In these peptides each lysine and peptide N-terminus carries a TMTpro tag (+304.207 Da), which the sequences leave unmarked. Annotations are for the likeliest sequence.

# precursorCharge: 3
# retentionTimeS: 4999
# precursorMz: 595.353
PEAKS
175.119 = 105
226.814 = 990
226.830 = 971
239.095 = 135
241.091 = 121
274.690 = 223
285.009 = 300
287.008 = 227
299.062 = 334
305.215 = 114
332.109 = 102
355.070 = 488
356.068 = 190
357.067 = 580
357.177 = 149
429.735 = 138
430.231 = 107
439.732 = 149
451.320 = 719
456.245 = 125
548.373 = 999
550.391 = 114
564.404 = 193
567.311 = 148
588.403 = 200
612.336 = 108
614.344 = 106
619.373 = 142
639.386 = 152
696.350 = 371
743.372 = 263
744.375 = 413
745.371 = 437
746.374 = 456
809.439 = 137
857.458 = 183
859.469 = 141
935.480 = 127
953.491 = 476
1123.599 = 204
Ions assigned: 274.690 y_2++; 305.215 intact tag; 451.320 y_1; 548.373 y_2; 567.311 b_2; 696.350 b_3; 809.439 b_4; 935.480 b_6-H2O; 953.491 b_6; 1123.599 b_8
Candidates:
- DFELSGIGLPK, probability 99%
Formula: C70[13C]14H136N14[15N]4O23
Calculated monoisotopic mass: 1783.0377 Da
Share of listed intensity explained: 30%
Bonds covered: 7 of 10
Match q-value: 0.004

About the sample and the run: Proteins were subjected to digestion with trypsin. The instrument was Orbitrap Fusion Lumos.